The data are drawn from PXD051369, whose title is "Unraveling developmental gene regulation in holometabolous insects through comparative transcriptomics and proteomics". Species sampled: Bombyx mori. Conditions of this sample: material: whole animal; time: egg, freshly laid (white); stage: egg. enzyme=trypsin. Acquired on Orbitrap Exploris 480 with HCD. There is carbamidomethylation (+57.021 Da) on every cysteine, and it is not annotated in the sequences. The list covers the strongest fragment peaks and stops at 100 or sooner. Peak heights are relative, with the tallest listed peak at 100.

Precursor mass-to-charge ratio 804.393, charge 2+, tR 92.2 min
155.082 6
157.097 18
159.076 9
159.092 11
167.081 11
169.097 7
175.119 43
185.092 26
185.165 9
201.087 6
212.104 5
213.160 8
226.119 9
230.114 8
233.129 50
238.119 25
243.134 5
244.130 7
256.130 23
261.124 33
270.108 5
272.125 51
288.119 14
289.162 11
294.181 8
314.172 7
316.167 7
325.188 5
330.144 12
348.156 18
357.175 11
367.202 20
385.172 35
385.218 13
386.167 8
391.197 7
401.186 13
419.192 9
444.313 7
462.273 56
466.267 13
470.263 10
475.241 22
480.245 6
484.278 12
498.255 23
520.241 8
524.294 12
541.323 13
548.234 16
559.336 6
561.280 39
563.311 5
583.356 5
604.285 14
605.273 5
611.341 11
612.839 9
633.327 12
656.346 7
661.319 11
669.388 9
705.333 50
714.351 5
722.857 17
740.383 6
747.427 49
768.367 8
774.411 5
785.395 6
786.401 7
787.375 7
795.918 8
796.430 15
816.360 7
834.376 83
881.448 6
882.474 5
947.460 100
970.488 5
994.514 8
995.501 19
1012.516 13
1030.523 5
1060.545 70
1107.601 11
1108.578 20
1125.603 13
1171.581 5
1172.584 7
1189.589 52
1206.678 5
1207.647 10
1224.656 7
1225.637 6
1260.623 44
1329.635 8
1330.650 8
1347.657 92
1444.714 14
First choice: YPSAELLETEWNR
Estimated probability: 0.99
Modifications: none; Monoisotopic mass: 1606.7627 Da; Source protein: Peptidase M14 domain-containing protein (101740426, A0A8R2R947); Observed mass: 1606.771 Da; Residues the ladder does not order: none
Marked peaks: 175.119 y1, 289.162 y2, 475.241 y3, 604.285 y4, 705.333 y5, 834.376 y6, 947.460 y7, 1060.545 y8, 1189.589 y9, 1260.623 y10, 1347.657 y11, 1444.714 y12, 722.857 y12^2+, 261.124 b2, 348.156 b3, 419.192 b4, 548.234 b5, 661.319 b6, 774.411 b7, 816.360 y6-H2O, 1171.581 y9-H2O, 1329.635 y11-H2O, 714.351 y12-NH3^2+, 330.144 b3-H2O, 401.186 b4-H2O, 233.129 a2, 391.197 a4, 520.241 a5, 633.327 a6, 157.097 int. PS-CO, 159.076 int. SA, 167.081 int. PS-H2O, 185.092 int. PS, 201.087 int. AE, 238.119 int. PSA-H2O, 243.134 int. EL, 256.130 int. PSA, 270.108 int. SAE-H2O, 288.119 int. SAE, 314.172 int. AEL, 385.172 int. PSAE, 498.255 int. PSAEL, 611.341 int. PSAELL, 159.092 Imm-W, 1172.584 y9-H2O 13C